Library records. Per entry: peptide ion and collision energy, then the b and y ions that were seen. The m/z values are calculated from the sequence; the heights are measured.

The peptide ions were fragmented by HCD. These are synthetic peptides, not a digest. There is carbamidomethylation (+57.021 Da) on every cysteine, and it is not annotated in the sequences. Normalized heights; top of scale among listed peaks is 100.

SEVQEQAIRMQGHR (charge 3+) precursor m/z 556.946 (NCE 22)
<pre>
217.082|53 = b2,
316.150|14 = b3,
392.703|11 = y6²⁺,
444.209|3 = b4,
449.245|6 = y7²⁺,
484.764|11 = y8²⁺,
548.793|19 = y9²⁺,
573.251|3 = b5,
613.315|42 = y10²⁺,
677.344|86 = y11²⁺,
726.878|100 = y12²⁺
</pre>

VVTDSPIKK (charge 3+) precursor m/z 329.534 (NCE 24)
<pre>
147.113|12 = y1,
199.144|19 = b2,
243.176|5 = y4²⁺,
275.208|10 = y2,
286.692|20 = y5²⁺,
344.205|5 = y6²⁺,
388.292|5 = y3,
394.729|100 = y7²⁺,
444.263|32 = y8²⁺,
485.345|29 = y4,
572.377|50 = y5,
687.404|45 = y6,
788.451|26 = y7
</pre>

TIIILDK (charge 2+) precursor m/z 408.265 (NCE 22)
<pre>
147.113|1 = y1,
215.139|35 = b2,
262.140|4 = y2,
301.200|3 = y5²⁺,
328.223|4 = b3,
357.742|2 = y6²⁺,
375.224|9 = y3,
488.308|15 = y4,
601.392|100 = y5,
714.476|3 = y6
</pre>

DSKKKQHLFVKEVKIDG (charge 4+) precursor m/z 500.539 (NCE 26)
<pre>
191.066|46 = y2,
203.066|9 = b2,
294.179|6 = b5²⁺,
304.150|3 = y3,
330.682|6 = y6²⁺,
358.208|9 = b6²⁺,
371.545|9 = b9³⁺,
394.729|17 = y7²⁺,
404.568|11 = b10³⁺,
426.738|14 = b7²⁺,
428.915|6 = y11³⁺,
432.245|20 = y4,
444.263|6 = y8²⁺,
447.266|14 = b11³⁺,
459.256|6 = b4,
483.280|17 = b8²⁺,
490.281|37 = b12³⁺,
514.300|14 = y13³⁺,
517.798|9 = y9²⁺,
523.303|9 = b13³⁺,
531.314|31 = y5,
556.814|26 = b9²⁺,
556.998|23 = y14³⁺,
566.002|17 = b14³⁺,
574.340|11 = y10²⁺,
599.696|34 = y15³⁺,
603.696|34 = b15³⁺,
606.348|100 = b10²⁺,
628.707|6 = y16³⁺,
642.039|9 = b16³⁺,
642.869|14 = y11²⁺,
660.356|40 = y6,
670.396|26 = b11²⁺,
788.451|11 = y7
</pre>

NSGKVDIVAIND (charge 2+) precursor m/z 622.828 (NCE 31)
<pre>
134.045|5 = y1,
202.082|8 = b2,
248.088|91 = y2,
259.104|2 = b3,
301.151|1 = b6²⁺,
357.693|4 = b7²⁺,
361.172|12 = y3,
387.199|6 = b4,
407.227|14 = b8²⁺,
432.209|4 = y4,
442.745|9 = b9²⁺,
486.267|13 = b5,
601.294|17 = b6,
714.378|58 = b7,
813.446|42 = b8,
884.484|100 = b9,
997.568|17 = b10,
1043.573|2 = y10
</pre>

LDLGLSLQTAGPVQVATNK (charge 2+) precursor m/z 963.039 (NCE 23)
<pre>
147.113|4 = y1,
261.156|11 = y2,
362.203|22 = y3,
399.224|14 = b4,
433.241|34 = y4,
512.308|24 = b5,
532.309|14 = y5,
599.340|17 = b6,
660.367|14 = y6,
707.388|1 = y14²⁺,
712.424|21 = b7,
763.930|3 = y15²⁺,
792.441|11 = y16²⁺,
840.483|31 = b8,
848.983|20 = y17²⁺,
856.489|29 = y8,
913.510|100 = y9,
941.530|22 = b9,
984.547|48 = y10,
1012.567|31 = b10,
1069.589|13 = b11,
1085.595|58 = y11,
1213.654|42 = y12,
1265.710|8 = b13,
1326.738|19 = y13,
1393.769|3 = b14,
1413.770|26 = y14,
1492.837|9 = b15,
1563.874|5 = b16
</pre>

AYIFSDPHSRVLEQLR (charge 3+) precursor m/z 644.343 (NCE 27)
<pre>
235.108|23 = b2,
348.192|8 = b3,
416.262|1 = y3,
617.854|55 = y10²⁺,
675.368|6 = y11²⁺,
718.884|37 = y12²⁺,
792.418|100 = y13²⁺,
848.960|57 = y14²⁺,
930.492|2 = y15²⁺
</pre>

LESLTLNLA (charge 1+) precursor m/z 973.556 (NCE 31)
<pre>
203.139|14 = y2,
243.134|87 = b2,
317.182|14 = y3,
330.166|100 = b3,
443.250|20 = b4,
544.298|47 = b5,
657.382|20 = b6,
771.425|21 = b7,
884.509|28 = b8
</pre>